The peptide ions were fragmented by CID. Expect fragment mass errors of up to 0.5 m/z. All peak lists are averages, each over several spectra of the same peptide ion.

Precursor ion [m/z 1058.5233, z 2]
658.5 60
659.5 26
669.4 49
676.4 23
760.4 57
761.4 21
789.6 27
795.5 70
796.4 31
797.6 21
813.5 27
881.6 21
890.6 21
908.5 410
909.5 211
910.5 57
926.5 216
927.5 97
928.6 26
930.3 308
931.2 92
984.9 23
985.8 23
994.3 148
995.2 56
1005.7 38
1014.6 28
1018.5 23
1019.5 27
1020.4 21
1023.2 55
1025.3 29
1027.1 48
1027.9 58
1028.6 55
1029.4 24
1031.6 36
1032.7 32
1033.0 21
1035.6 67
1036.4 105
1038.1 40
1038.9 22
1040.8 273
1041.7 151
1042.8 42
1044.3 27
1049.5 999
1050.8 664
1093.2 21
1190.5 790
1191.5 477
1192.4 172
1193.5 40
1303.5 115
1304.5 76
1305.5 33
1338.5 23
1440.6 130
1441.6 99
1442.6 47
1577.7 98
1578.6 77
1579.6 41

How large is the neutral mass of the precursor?
Neutral mass: 2115.032 Da; formula: (m/z − 1.00728) × 2.

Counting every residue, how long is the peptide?
18 amino acid residues.

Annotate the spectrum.
ion	m/z
y6	760.4
y8	1036.4
y10	1190.5
y11	1303.5
y12	1440.6
y13	1577.7
y16(2+)	930.3
y17(2+)	994.3
b6	676.4
b7	813.5
b8	926.5
y8-H2O	1018.5
b7-H2O	795.5
b8-H2O	908.5
p-H2O(2+)	1049.5
y6 iso1	761.4
b8 iso1	927.5
y10 iso1	1191.5
y11 iso1	1304.5
y12 iso1	1441.6
y13 iso1	1578.6

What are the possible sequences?
EKPAIHHIPGFEMHETSR
Confidence in the match: 0.99

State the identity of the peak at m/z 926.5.
m/z 926.5 is due to b8, that is, the first 8 residues (EKPAIHHI), charge 1+.

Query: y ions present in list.
y6, y8, y10, y11, y12, y13, y16 and y17.

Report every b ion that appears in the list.
b6, b7 and b8.